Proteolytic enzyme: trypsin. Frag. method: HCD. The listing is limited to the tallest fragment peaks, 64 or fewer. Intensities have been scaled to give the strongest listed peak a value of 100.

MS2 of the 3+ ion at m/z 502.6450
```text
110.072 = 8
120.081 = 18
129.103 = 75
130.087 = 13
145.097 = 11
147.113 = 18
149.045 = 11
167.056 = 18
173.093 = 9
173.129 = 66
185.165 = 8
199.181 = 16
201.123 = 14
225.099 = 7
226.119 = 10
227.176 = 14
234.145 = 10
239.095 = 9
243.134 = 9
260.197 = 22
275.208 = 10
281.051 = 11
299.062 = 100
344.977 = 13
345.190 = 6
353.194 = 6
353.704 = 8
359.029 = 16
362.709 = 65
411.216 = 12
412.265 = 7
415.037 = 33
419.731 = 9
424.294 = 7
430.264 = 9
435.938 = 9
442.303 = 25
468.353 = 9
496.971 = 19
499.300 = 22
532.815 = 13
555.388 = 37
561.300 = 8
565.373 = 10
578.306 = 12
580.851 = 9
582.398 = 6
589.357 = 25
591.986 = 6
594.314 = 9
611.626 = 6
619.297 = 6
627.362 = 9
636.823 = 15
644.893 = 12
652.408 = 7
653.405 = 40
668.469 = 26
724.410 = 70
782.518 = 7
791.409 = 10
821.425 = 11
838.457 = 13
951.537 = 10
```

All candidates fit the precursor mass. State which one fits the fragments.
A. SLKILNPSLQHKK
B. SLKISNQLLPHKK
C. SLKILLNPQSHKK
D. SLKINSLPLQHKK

Candidate C: SLKILLNPQSHKK. Count of matched b and y ions: 10 for A, 9 for B, 18 for C and 8 for D.

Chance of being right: 99%
Fragment matches:
imm H	110.072
y1-H2O	129.103
y1-NH3	130.087
y1	147.113
a2	173.129
internal IL-CO	199.181
b2	201.123
internal SH	225.099
internal PQ	226.119
internal IL	227.176
y2	275.208
internal SHK	353.194
y6-H2O^2	353.704
y6^2	362.709
y7-NH3^2	411.216
y3	412.265
y7^2	419.731
b4-H2O	424.294
y11^3	435.938
b4	442.303
internal LKIL	468.353
precursor-NH3^3	496.971
y4	499.300
y9^2	532.815
b5	555.388
internal PQSHK	578.306
y10^2	589.357
y5	627.362
y11-NH3^2	644.893
y11^2	653.405
b6	668.469
y6	724.410
b7	782.518
y7-NH3	821.425
y7	838.457
y8	951.537